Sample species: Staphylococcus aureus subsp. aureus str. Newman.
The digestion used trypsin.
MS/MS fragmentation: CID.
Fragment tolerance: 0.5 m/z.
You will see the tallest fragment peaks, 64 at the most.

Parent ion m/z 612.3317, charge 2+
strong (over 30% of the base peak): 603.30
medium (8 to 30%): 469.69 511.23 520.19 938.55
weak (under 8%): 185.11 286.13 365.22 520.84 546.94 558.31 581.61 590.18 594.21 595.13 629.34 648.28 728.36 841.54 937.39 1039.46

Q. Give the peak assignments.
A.
m/z 558.31: y4
m/z 629.34: y5
m/z 728.36: y6
m/z 841.54: y7
m/z 938.55: y8
m/z 469.69: y8++
m/z 1039.46: y9
m/z 520.19: y9++
m/z 185.11: b2
m/z 286.13: b3
m/z 511.23: y9-H2O++
m/z 365.22: b4-H2O
m/z 603.30: parent-H2O++

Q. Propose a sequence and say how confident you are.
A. IATPIVAC(+57.02)NEK(+8.01) (very high)

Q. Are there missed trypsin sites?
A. No site was missed.

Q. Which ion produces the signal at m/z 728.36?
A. m/z 728.36 is assigned as y6, that is, the last 6 residues (VACNEK), charge 1+.

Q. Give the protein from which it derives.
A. Type II NADH:quinone oxidoreductase (SAV0941, Q99VE0), residues 231 to 241.